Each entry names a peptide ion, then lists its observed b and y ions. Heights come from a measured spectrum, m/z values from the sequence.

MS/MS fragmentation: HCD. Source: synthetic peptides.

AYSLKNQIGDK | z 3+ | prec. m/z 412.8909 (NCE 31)
```text
    147.113 <610> y1
    235.108 <240> b2
    262.140 <140> y2
    319.161 <550> y3
    322.140 <40> b3
    401.725 <530> y7 2+
    432.245 <230> y4
    458.267 <250> y8 2+
    501.783 <1000> y9 2+
    560.304 <110> y5
    583.314 <210> y10 2+
    674.347 <610> y6
    677.362 <40> b6
    802.442 <490> y7
    915.526 <40> y8
```

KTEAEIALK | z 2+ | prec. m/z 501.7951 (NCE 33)
```text
    147.113 <812> y1
    230.150 <76> b2
    260.197 <415> y2
    331.234 <321> y3
    430.230 <57> b4
    444.318 <208> y4
    559.272 <208> b5
    573.361 <113> y5
    644.398 <302> y6
    672.356 <226> b6
    743.393 <359> b7
    773.440 <547> y7
    856.477 <189> b8
    874.488 <1000> y8
```

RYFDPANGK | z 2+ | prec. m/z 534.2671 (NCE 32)
```text
    147.113 <80> y1
    204.134 <210> y2
    301.151 <80> y6 2+
    318.177 <150> y3
    340.164 <30> b5 2+
    467.240 <30> b3
    486.267 <400> y5
    582.267 <1000> b4
    679.320 <30> b5
    750.357 <200> b6
    864.400 <130> b7
    921.421 <70> b8
```

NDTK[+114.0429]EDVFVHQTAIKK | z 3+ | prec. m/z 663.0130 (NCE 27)
```text
    147.113 <610> y1
    230.077 <540> b2
    275.208 <200> y2
    331.125 <120> b3
    413.251 <380> y7 2+
    462.785 <100> y8 2+
    536.319 <290> y9 2+
    560.377 <110> y5
    585.853 <380> y10 2+
    643.367 <330> y11 2+
    650.302 <180> b10 2+
    688.435 <220> y6
    707.888 <1000> y12 2+
    817.332 <120> b6
    825.494 <390> y7
    828.957 <580> y13 2+
    856.916 <150> b14 2+
    879.481 <780> y14 2+
    916.401 <130> b7
    920.963 <120> b15 2+
    924.562 <130> y8
    936.994 <260> y15 2+
    1063.469 <130> b8
    1071.631 <150> y9
```

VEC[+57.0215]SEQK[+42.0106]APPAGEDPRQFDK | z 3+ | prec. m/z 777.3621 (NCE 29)
```text
    147.113 <50> y1
    229.118 <140> b2
    262.140 <10> y2
    389.149 <70> b3
    395.714 <150> y6 2+
    452.197 <10> b7 2+
    546.259 <30> y9 2+
    605.224 <30> b5
    630.304 <140> y11 2+
    678.831 <1000> y12 2+
    714.349 <200> y13 2+
    733.282 <20> b6
    790.421 <550> y6
    799.402 <80> y14 2+
    863.431 <50> y15 2+
    903.388 <40> b7
    905.448 <10> y7
    927.953 <10> y16 2+
    971.469 <60> y17 2+
    974.425 <40> b8
    1051.484 <80> y18 2+
    1091.512 <40> y9
    1162.549 <30> y10
    1259.601 <120> y11
    1356.654 <200> y12
    1427.691 <30> y13
```

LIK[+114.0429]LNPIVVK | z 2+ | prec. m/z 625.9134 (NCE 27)
```text
    147.113 <120> y1
    227.175 <180> b2
    246.181 <210> y2
    345.250 <100> y3
    397.250 <30> b6 2+
    453.792 <30> b7 2+
    469.313 <340> b3
    503.326 <50> b8 2+
    512.829 <1000> y8 2+
    555.386 <230> y5
    569.371 <420> y9 2+
    582.397 <110> b4
    669.429 <360> y6
    696.440 <90> b5
    782.513 <700> y7
    793.493 <20> b6
    906.577 <70> b7
    1005.646 <130> b8
    1024.651 <670> y8
    1104.714 <60> b9
    1137.735 <20> y9
```

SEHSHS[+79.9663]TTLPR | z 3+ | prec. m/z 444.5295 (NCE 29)
```text
    175.119 <540> y1
    217.082 <710> b2
    272.172 <940> y2
    289.620 <550> b5 2+
    354.141 <150> b3
    373.119 <150> b6 2+
    385.256 <440> y3
    486.303 <1000> y4
    489.724 <320> y8 2+
    558.253 <250> y9 2+
    587.351 <680> y5
```

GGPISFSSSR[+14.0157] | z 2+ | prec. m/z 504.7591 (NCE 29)
```text
    189.135 <20> y1
    212.103 <210> b3
    276.167 <10> y2
    325.187 <40> b4
    363.199 <40> y3
    412.219 <40> b5
    447.738 <240> y8 2+
    450.231 <160> y4
    597.299 <330> y5
    684.331 <1000> y6
    797.415 <120> y7
    894.468 <10> y8
```

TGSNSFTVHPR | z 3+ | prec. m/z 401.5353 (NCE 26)
```text
    159.076 <540> b2
    175.119 <380> y1
    205.119 <60> y3 2+
    246.108 <40> b3
    254.653 <40> y4 2+
    272.172 <930> y2
    305.177 <120> y5 2+
    378.711 <190> y6 2+
    409.231 <750> y3
    422.227 <320> y7 2+
    479.249 <120> y8 2+
    508.299 <930> y4
    522.765 <130> y9 2+
    551.275 <200> y10 2+
    609.347 <1000> y5
    756.415 <360> y6
    843.447 <280> y7
```

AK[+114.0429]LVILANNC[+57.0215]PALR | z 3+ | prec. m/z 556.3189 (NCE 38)
```text
    175.119 <230> y1
    228.650 <60> y4 2+
    288.203 <80> y2
    308.665 <20> y5 2+
    314.182 <80> b2
    359.240 <160> y3
    427.266 <140> b3
    456.293 <1000> y4
    526.335 <240> b4
    616.324 <310> y5
    639.419 <390> b5
    730.366 <260> y6
    752.503 <130> b6
    823.540 <70> b7
    844.409 <270> y7
    915.447 <190> y8
    937.583 <20> b8
    1028.531 <30> y9
```

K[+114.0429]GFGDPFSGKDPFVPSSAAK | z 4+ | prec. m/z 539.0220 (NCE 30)
```text
    147.113 <20> y1
    218.150 <20> y2
    280.656 <390> y6 2+
    289.187 <30> y3
    300.167 <30> b2
    330.190 <20> y7 2+
    358.672 <20> b6 2+
    376.219 <60> y4
    432.206 <40> b7 2+
    447.235 <50> b3
    463.251 <120> y5
    504.257 <20> b4
    560.304 <1000> y6
    619.283 <260> b5
    625.794 <190> b11 2+
    645.838 <100> y13 2+
    659.372 <50> y7
    674.320 <230> b12 2+
    716.336 <80> b6
    747.854 <520> b13 2+
    797.388 <70> b14 2+
    863.405 <50> b7
    903.493 <60> y9
    950.437 <30> b8
    1018.520 <30> y10
    1135.553 <20> b10
    1250.580 <20> b11
```

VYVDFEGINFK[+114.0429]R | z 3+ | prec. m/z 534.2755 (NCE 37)
```text
    175.119 <280> y1
    263.139 <360> b2
    417.257 <160> y2
    477.234 <40> b4
    564.325 <330> y3
    678.368 <1000> y4
    791.452 <190> y5
    848.474 <970> y6
    977.516 <420> y7
    1124.585 <210> y8
    1239.612 <260> y9
```